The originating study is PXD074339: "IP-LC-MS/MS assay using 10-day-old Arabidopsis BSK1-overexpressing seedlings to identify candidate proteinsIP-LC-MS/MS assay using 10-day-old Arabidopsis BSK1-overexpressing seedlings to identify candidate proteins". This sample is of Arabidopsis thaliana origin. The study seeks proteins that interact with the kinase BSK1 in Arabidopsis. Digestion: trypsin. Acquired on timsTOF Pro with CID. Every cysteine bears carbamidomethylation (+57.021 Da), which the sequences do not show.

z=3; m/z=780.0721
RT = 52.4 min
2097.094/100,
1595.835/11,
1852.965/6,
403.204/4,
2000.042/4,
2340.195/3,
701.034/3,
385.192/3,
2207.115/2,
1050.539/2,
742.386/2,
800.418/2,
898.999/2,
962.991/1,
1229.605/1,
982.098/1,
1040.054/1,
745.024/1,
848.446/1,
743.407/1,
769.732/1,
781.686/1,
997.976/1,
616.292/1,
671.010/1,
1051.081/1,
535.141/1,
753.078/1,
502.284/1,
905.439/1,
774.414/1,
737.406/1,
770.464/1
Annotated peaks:
1229.605,y10
1595.835,y14
1852.965,y17 +GTV
2000.042,y18 +F
2097.094,y19 +P
742.386,y20^3 +Q
1040.054,y19-H2O^2
2207.115,y20-H2O
774.414,p-NH3^3
403.204,int. PFGT
Ranking: {"LQPFGTVPAVVDGDYKIFESR": 0.60}
Precursor neutral mass: 2337.194 Da